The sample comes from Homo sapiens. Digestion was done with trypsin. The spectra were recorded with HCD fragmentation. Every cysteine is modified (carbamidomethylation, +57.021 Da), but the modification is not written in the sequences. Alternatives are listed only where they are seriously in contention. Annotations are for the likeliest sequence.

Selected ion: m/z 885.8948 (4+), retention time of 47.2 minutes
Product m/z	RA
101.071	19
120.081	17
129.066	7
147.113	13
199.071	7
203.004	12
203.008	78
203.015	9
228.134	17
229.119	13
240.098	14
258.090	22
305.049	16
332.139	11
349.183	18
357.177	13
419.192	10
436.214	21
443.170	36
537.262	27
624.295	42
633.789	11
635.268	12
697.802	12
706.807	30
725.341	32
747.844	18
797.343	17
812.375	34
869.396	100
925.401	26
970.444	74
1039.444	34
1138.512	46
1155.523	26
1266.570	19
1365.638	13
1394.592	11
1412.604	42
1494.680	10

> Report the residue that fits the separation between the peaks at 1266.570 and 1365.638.
The match is valine (V): gap 99.068, residue mass 99.068.

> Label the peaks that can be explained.
349.183  y3 +SSR
436.214  y4 +S
537.262  y5 +T
624.295  y6 +S
725.341  y7 +T
812.375  y8 +S
869.396  y9 +G
970.444  y10 +T
1155.523  y12 +GQ
1412.604  y14 +PC
706.807  y14++
797.343  b7
925.401  b8 +Q
1039.444  b10 +GG
1138.512  b11 +V
1266.570  b12 +Q
633.789  b12++
1365.638  b13 +V
1494.680  b14 +E
747.844  b14++
419.192  y4-NH3
1394.592  y14-H2O
697.802  y14-H2O++
199.071  b2-H2O
228.134  int. VQ
229.119  int. VE
258.090  int. PC
357.177  int. VEQ
443.170  int. PCGQ
101.071  imm. Q
120.081  imm. F

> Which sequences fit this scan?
{"SEQSHVEQGGVQVEFVGDSEPCGQTGSTSTSSSR": 0.99}

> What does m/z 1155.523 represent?
m/z 1155.523 = y12; the last 12 residues (GQTGSTSTSSSR), charge 1+.

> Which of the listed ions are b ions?
b7, b8, b10, b11, b12, b13 and b14.